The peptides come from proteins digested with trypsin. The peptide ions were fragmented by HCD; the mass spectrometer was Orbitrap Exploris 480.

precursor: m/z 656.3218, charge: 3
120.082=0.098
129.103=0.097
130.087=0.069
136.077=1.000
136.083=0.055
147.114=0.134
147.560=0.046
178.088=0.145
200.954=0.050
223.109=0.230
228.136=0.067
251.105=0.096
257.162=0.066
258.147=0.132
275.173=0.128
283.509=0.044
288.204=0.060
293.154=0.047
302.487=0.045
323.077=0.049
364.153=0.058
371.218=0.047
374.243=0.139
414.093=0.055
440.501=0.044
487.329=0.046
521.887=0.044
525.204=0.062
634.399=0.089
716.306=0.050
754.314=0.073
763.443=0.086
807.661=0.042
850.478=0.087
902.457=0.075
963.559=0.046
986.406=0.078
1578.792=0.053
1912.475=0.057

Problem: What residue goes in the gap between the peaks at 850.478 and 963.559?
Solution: Difference 113.081, in line with leucine or isoleucine (L/I) (residue mass 113.084).

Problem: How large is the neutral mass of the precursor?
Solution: With 1.00728 as the proton mass, (m/z − 1.00728) × 3 = 1965.944 Da.

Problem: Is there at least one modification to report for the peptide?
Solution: None.

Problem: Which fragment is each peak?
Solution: 147.114 (y1+), 275.173 (y2+), 374.243 (y3+), 487.329 (y4+), 634.399 (y5+), 763.443 (y6+), 850.478 (y7+), 963.559 (y8+), 902.457 (y16++), 251.105 (b2+), 129.103 (y1-H2O+), 130.087 (y1-NH3+), 257.162 (y2-H2O+), 258.147 (y2-NH3+), 986.406 (b9-H2O+), 223.109 (a2+), 228.136 (internal VQ), 364.153 (internal SEF), 120.082 (imm F), 136.077 (imm Y)

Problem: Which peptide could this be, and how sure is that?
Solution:
#1 YSGDQHQTSLSEFIVQK, confident, 99%

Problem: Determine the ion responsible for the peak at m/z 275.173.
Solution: Ion: y2+. m/z: 275.173. Corresponds to the last 2 residues (QK), charge 1+.

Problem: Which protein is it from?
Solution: DnaJ homolog subfamily C member 13 isoform X1 (LOC113505489, A0A7E5WT66), residues 228 to 244.